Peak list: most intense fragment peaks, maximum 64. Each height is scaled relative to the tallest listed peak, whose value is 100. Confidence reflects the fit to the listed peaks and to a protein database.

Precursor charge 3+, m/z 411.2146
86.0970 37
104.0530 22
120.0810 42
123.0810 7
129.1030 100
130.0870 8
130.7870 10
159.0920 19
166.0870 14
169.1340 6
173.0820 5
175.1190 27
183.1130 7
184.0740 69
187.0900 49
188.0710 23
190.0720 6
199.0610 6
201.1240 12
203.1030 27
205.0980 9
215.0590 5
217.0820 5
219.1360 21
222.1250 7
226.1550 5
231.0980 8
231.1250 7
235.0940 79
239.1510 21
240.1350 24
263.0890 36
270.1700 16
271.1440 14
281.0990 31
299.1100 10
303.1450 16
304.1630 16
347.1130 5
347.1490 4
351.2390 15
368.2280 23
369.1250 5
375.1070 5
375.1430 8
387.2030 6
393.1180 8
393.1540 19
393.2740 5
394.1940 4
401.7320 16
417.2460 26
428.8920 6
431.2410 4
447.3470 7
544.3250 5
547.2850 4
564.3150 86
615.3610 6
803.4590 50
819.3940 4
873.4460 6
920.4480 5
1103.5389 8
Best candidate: KTEEEALKHF
Est. probability: 0.90
Competing matches: none close
Elemental formula: C55H86N14O18 | Calculated monoisotopic mass: 1230.6245 Da | Matched intensity: 12% | Cleavages seen: 7 of 9 | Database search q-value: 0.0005 | Protein match: Phosphatidylinositol 4,5-bisphosphate 3-kinase catalytic subunit delta isoform (PIK3CD, O00329) | Position in protein: 1006-1015 | Taxon: Homo sapiens | Order taken from the database: T2-E3
Identified fragments: F immonium (120.0810) | L/I immonium (86.0970) | y2 (303.1450) | y1 (166.0870) | y9 (1103.5389) | y7 (873.4460) | y5 (615.3610) | y4 (544.3250) | y3 (431.2410)

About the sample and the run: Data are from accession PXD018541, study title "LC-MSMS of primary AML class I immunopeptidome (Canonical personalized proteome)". Sample from Homo sapiens. Recorded for this sample: material: leukemic blasts; clinical group: acute myeloid leukemia; extract: MHC class I peptides. Take into account that no protease digestion was applied to these peptides. Acquisition was done on Q Exactive HF.